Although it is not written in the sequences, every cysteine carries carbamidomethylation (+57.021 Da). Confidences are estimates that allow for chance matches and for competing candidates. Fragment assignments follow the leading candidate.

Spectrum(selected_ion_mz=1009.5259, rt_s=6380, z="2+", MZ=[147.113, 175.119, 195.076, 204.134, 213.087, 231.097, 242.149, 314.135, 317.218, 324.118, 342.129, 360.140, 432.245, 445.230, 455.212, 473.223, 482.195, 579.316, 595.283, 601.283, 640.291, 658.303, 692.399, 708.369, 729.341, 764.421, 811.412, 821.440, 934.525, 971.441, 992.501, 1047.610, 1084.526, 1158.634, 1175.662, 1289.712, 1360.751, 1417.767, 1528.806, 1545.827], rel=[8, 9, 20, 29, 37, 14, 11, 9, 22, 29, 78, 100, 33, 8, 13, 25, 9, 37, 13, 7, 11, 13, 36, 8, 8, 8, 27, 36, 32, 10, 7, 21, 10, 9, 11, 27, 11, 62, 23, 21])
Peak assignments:
- 147.113: y1
- 204.134: y2
- 317.218: y3
- 432.245: y4
- 579.316: y5
- 692.399: y6
- 821.440: y7
- 934.525: y8
- 1047.610: y9
- 1175.662: y10
- 1289.712: y11
- 1360.751: y12
- 1417.767: y13
- 1545.827: y14
- 231.097: b2
- 360.140: b3
- 473.223: b4
- 601.283: b5
- 658.303: b6
- 729.341: b7
- 971.441: b9
- 1084.526: b10
- 1158.634: y10-NH3
- 1528.806: y14-NH3
- 213.087: b2-H2O
- 342.129: b3-H2O
- 455.212: b4-H2O
- 640.291: b6-H2O
- 445.230: a4
- 242.149: int IQ
Peptide candidates: {"(+42.01)-TSEIQGANQLLELFDLGK": "85%"}
Mods: acetylation on the N-terminus
Monoisotopic mass: 2017.0368 Da
Mass error: +0.2 ppm
Intensity explained: 85%
Cleavages seen: 16 of 17
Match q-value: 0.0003
Organism: Mus musculus
Stretches of unproven order: T1-S2

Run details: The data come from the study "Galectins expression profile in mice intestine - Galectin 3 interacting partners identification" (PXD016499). Sample species: Mus musculus. Recorded for this sample: strain: C57BL/6; material: jejunum enterocytes. The digest was prepared with trypsin. Fragmentation used: HCD.